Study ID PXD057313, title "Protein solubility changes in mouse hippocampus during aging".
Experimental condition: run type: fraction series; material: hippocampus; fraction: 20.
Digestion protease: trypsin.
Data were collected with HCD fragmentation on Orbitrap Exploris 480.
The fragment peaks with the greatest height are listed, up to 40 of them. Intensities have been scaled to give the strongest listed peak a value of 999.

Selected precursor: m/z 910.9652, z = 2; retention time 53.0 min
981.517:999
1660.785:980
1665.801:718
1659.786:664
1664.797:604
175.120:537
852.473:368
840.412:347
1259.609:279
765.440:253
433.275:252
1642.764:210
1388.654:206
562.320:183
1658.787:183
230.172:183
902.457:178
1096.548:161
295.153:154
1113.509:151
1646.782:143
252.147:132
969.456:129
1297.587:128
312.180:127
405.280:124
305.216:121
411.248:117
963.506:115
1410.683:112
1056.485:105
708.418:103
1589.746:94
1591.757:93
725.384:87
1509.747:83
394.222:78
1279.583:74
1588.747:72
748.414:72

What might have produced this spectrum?
[TMTpro]-QEYDESGPSIVHR (0.99)

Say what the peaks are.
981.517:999 [y9]
1660.785:980 [?]
1665.801:718 [?]
1659.786:664 [?]
1664.797:604 [?]
175.120:537 [y1]
852.473:368 [y8]
840.412:347 [b4]
1259.609:279 [y11]
765.440:253 [y7]
433.275:252 [b1]
1642.764:210 [?]
1388.654:206 [y12]
562.320:183 [b2]
1658.787:183 [?]
230.172:183 [?]
902.457:178 [prec-NH3 2+]
1096.548:161 [y10]
295.153:154 [y2-NH3]
1113.509:151 [b7]
1646.782:143 [?]
252.147:132 [?]
969.456:129 [b5]
1297.587:128 [b9]
312.180:127 [y2]
405.280:124 [a1]
305.216:121 [cleaved tag]
411.248:117 [y3]
963.506:115 [y9-H2O]
1410.683:112 [b10]
1056.485:105 [b6]
708.418:103 [y6]
1589.746:94 [?]
1591.757:93 [?]
725.384:87 [b3]
1509.747:83 [b11]
394.222:78 [y3-NH3]
1279.583:74 [b9-H2O]
1588.747:72 [?]
748.414:72 [y7-NH3]

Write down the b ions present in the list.
b1, b2, b3, b4, b5, b6, b7, b9, b10 and b11.

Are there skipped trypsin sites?
It has none.